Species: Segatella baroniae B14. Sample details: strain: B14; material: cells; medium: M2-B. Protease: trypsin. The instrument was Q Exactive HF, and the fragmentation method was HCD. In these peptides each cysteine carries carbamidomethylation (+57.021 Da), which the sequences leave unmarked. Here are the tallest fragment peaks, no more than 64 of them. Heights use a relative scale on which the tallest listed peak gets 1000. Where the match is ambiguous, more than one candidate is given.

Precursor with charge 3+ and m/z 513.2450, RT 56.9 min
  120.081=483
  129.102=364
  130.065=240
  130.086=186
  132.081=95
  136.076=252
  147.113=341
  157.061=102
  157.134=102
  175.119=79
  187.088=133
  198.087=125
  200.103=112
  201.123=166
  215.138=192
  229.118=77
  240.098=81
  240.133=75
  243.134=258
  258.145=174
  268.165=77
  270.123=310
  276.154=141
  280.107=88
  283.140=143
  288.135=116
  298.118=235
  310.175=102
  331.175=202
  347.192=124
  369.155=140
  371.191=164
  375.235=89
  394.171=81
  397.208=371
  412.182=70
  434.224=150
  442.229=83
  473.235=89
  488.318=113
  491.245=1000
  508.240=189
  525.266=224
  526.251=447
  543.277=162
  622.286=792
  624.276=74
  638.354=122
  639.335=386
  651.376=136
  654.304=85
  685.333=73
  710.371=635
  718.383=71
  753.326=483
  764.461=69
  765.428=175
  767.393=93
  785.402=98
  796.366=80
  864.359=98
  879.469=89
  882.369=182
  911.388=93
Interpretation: LEQATLEMMGSAEK
Conf.: 99%
Modified residues: none | Molecular formula: C63H108N16O24S2 | Bond coverage: 12 of 13 | Organism: Segatella baroniae | Measured neutral mass: 1536.713 Da
Interpreted peaks: y5+ (491.245), y6+ (622.286), y7+ (753.326), b5-NH3+ (526.251), b6-NH3+ (639.335), y1-H2O+ (129.102), y1+ (147.113), b2+ (243.134), b5-H2O+ (525.266), a2+ (215.138), y1-NH3+ (130.086), y8+ (882.369), y2-H2O+ (258.145), b3+ (371.191), b5+ (543.277), y4+ (434.224), y2+ (276.154), y3+ (347.192), b6-H2O+ (638.354), int. QA (200.103), y8-H2O+ (864.359), b7+ (785.402), b7-H2O+ (767.393), y5-H2O+ (473.235), b4+ (442.229)
Probable co-eluting peptide: FNNYLSIR (2+), giving y1+ (175.119), y3+ (375.235), y4+ (488.318), y6+ (765.428), y7+ (879.469)